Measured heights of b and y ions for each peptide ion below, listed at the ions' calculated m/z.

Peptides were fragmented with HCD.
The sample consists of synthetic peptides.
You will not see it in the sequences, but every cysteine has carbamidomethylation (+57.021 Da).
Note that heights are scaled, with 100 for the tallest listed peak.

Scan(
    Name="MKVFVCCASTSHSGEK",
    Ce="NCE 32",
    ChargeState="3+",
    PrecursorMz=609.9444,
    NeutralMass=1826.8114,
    msms={147.113: (43, "y1"), 260.143: (62, "b2"), 276.155: (10, "y2"), 279.138: (4, "y5++"), 333.177: (20, "y3"), 359.211: (58, "b3"), 373.177: (8, "y7++"), 416.693: (8, "y8++"), 420.209: (43, "y4"), 463.208: (6, "b7++"), 506.280: (7, "b4"), 532.227: (12, "y10++"), 557.268: (31, "y5"), 605.348: (16, "b5"), 612.243: (98, "y11++"), 644.300: (42, "y6"), 661.777: (49, "y12++"), 735.311: (53, "y13++"), 745.348: (48, "y7"), 765.379: (21, "b6"), 784.845: (52, "y14++"), 832.380: (100, "y8"), 848.893: (24, "y15++"), 903.417: (61, "y9"), 925.409: (13, "b7"), 996.446: (5, "b8"), 1063.447: (52, "y10"), 1083.478: (4, "b9"), 1223.478: (49, "y11"), 1271.558: (5, "b11"), 1322.546: (16, "y12")}
)

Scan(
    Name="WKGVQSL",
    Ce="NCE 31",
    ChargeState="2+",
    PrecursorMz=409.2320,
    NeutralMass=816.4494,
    msms={132.102: (100, "y1"), 219.134: (85, "y2"), 236.139: (3, "b4++"), 315.182: (17, "b2"), 347.193: (4, "y3"), 471.271: (11, "b4"), 599.330: (6, "b5"), 631.377: (22, "y6"), 686.362: (13, "b6")}
)

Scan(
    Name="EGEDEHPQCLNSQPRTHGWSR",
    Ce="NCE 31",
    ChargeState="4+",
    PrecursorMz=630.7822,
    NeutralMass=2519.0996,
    msms={175.119: (6, "y1"), 187.071: (5, "b2"), 262.151: (2, "y2"), 332.842: (2, "y8+++"), 372.183: (2, "y6++"), 404.539: (3, "y10+++"), 442.553: (3, "y11+++"), 448.230: (2, "y3"), 461.680: (2, "b8++"), 498.760: (49, "y8++"), 505.252: (8, "y4"), 562.789: (12, "y9++"), 606.305: (59, "y10++"), 608.629: (24, "y15+++"), 642.311: (3, "y5"), 654.315: (16, "y16+++"), 663.327: (100, "y11++"), 719.869: (31, "y12++"), 735.672: (26, "y18+++"), 743.358: (2, "y6"), 778.686: (8, "y19+++"), 797.693: (15, "y20+++"), 799.884: (26, "y13++"), 863.913: (7, "y14++"), 912.440: (51, "y15++"), 980.969: (1, "y16++")}
)

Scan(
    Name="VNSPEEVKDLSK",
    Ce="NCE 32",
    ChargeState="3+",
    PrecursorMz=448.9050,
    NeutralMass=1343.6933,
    msms={147.113: (14, "y1"), 214.119: (19, "b2"), 234.145: (16, "y2"), 301.151: (3, "b3"), 345.213: (4, "y6++"), 347.229: (16, "y3"), 462.256: (14, "y4"), 474.256: (7, "y8++"), 522.782: (100, "y9++"), 556.285: (3, "b10++"), 566.298: (43, "y10++"), 590.351: (19, "y5"), 623.320: (9, "y11++"), 689.419: (17, "y6"), 818.462: (25, "y7"), 947.504: (20, "y8"), 1044.557: (22, "y9")}
)

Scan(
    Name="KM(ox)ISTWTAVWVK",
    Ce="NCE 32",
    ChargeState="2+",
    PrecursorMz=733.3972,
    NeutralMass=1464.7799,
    msms={147.113: (75, "y1"), 246.181: (69, "y2"), 276.138: (29, "b2"), 389.222: (19, "b3"), 432.261: (100, "y3"), 432.718: (6, "b7++"), 468.236: (7, "b8++"), 476.254: (7, "b4"), 517.771: (10, "b9++"), 531.329: (28, "y4"), 577.301: (10, "b5"), 602.366: (15, "y5"), 610.810: (15, "b10++"), 660.344: (8, "b11++"), 703.414: (33, "y6"), 763.381: (7, "b6"), 864.428: (6, "b7"), 889.493: (22, "y7"), 935.466: (39, "b8"), 990.541: (26, "y8"), 1034.534: (65, "b9"), 1077.573: (75, "y9"), 1190.657: (69, "y10"), 1220.613: (17, "b10"), 1319.682: (8, "b11"), 1337.692: (24, "y11")}
)

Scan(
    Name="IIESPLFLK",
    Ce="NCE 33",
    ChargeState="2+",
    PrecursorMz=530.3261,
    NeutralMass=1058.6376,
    msms={147.113: (10, "y1"), 227.175: (26, "b2"), 260.197: (9, "y2"), 309.205: (2, "y5++"), 356.218: (4, "b3"), 407.265: (18, "y3"), 417.242: (3, "y7++"), 520.349: (2, "y4"), 617.402: (31, "y5"), 704.434: (41, "y6"), 800.455: (2, "b7"), 833.477: (100, "y7"), 946.561: (30, "y8")}
)